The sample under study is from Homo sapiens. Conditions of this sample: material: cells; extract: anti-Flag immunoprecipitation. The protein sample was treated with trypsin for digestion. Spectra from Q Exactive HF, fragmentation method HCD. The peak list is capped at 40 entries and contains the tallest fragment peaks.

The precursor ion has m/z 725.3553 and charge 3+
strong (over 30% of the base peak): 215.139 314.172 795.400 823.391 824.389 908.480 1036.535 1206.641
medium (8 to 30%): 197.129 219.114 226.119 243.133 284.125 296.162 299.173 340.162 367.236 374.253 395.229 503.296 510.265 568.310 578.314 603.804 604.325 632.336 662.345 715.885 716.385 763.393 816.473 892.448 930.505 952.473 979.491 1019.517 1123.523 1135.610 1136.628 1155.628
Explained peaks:
662.345  y6
763.393  y7
892.448  y8
952.473  b9
1123.523  y11
Sequence: GTH[Carbamidomethyl]TGVWVGVSGSETSEALSR
Est. probability: 0.25
Could also be: [Carbamidomethyl]-GTHTGVWVGVSGSETSEALSR, 0.10; none of these, 0.65
These differ only in where the modification sits.
Precursor neutral mass: 2173.044 Da